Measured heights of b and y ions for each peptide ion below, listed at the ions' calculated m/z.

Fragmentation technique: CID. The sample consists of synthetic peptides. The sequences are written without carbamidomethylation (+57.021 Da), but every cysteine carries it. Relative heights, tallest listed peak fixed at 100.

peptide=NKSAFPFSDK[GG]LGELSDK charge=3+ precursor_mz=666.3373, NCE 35
243.145 6 b2
262.140 3 y2
323.171 2 b6++
330.177 3 b3
349.172 10 y3
396.706 1 b7++
401.214 6 b4
440.222 1 b8++
462.256 18 y4
497.735 2 b9++
502.275 24 y8++
548.283 42 b5
559.788 12 y9++
591.298 8 y5
603.304 20 y10++
618.804 10 b10++
645.336 6 b6
648.320 65 y6
675.346 4 b11++
676.838 2 y11++
703.857 3 b12++
725.365 100 y12++
761.404 37 y7
768.378 9 b13++
792.404 10 b7
798.899 27 y13++
824.920 6 b14++
834.417 9 y14++
868.436 3 b15++
877.933 88 y15++
879.436 9 b8
925.950 14 b16++
941.981 2 y16++
994.463 8 b9
1003.542 11 y8
1118.569 3 y9
1205.601 6 y10
1449.722 2 y12

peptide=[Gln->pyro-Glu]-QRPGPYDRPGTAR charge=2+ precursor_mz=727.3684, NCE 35
268.140 11 b2
329.193 3 y6++
404.225 2 y4
422.215 1 b4
477.233 3 b8++
501.278 33 y5
554.270 1 b10++
593.802 8 y11++
604.794 1 b11++
640.313 46 b12++
657.379 46 y6
682.331 3 b6
797.358 100 b7
953.459 7 b8
1107.533 1 b10
1186.596 7 y11
1279.618 3 b12

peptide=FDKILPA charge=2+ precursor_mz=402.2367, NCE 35
187.108 85 y2
263.103 9 b2
300.192 8 y3
357.713 24 b6++
391.198 3 b3
504.282 9 b4
541.371 17 y5
617.366 100 b5
656.398 6 y6

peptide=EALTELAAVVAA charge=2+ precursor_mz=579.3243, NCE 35
260.160 27 y3
359.229 8 y4
415.219 2 b4
430.266 19 y5
501.303 33 y6
544.261 12 b5
614.387 8 y7
657.345 10 b6
728.383 42 b7
743.430 6 y8
799.420 21 b8
898.488 100 b9
997.556 40 b10

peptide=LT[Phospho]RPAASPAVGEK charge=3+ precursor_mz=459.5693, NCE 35
147.113 3 y1
167.092 1 y3++
216.626 2 y4++
226.107 2 b3++
274.633 1 b4++
276.155 1 y2
295.105 3 b2
300.671 100 y6++
310.152 5 b5++
333.177 9 y3
344.187 35 y7++
345.670 15 b6++
379.706 13 y8++
389.186 56 b7++
415.224 9 y9++
432.245 22 y4
437.713 10 b8++
451.206 22 b3
463.751 1 y10++
473.231 11 b9++
503.282 21 y5
522.766 7 b10++
541.801 7 y11++
548.259 6 b4
551.276 3 b11++
600.335 85 y6
615.798 4 b12++
619.296 8 b5
632.308 4 y12++
687.367 14 y7
690.333 15 b6
758.404 5 y8
777.365 15 b7
829.441 1 y9